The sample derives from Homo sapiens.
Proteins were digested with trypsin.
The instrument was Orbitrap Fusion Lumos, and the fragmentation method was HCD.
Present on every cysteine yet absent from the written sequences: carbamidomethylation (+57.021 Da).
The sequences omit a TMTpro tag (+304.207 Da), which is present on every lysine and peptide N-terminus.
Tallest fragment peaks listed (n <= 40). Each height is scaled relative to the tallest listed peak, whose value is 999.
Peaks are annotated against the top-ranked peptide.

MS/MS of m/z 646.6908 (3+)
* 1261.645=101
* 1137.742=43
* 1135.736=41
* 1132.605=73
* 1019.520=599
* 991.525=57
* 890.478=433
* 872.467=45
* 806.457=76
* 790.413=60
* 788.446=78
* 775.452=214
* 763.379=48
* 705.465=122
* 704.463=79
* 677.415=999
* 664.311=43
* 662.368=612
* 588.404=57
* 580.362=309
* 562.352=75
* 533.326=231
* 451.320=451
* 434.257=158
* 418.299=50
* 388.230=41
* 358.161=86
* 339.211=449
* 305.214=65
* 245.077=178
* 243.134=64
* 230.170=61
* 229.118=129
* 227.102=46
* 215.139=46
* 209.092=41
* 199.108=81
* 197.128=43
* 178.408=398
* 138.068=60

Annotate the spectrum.
| m/z | ion |
|---|---|
| 677.415 | y3 |
| 662.368 | b3 |
| 1019.520 | b6 |
| 451.320 | y1 |
| 339.211 | y3^2 |
| 890.478 | b5 |
| 580.362 | y2 |
| 533.326 | b2 |
| 775.452 | b4 |
| 245.077 | internal N[Deamidated]E |
| 434.257 | b1 |
| 229.118 | internal VE |
| 1261.645 | b8 |
| 358.161 | internal ELN[Deamidated] |
| 199.108 | internal EP-28 |
| 788.446 | y4-18 |
| 806.457 | y4 |
| 562.352 | y2-18 |
| 1132.605 | b7 |
| 305.214 | whole tag |
| 243.134 | internal EL |
| 991.525 | a6 |
| 215.139 | internal EL-28 |
| 227.102 | internal EP |
| 872.467 | b5-18 |
| 209.092 | internal EP-18 |

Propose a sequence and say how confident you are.
EVELN[Deamidated]ELEPEK - almost certain

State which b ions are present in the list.
b1, b2, b3, b4, b5, b6, b7 and b8.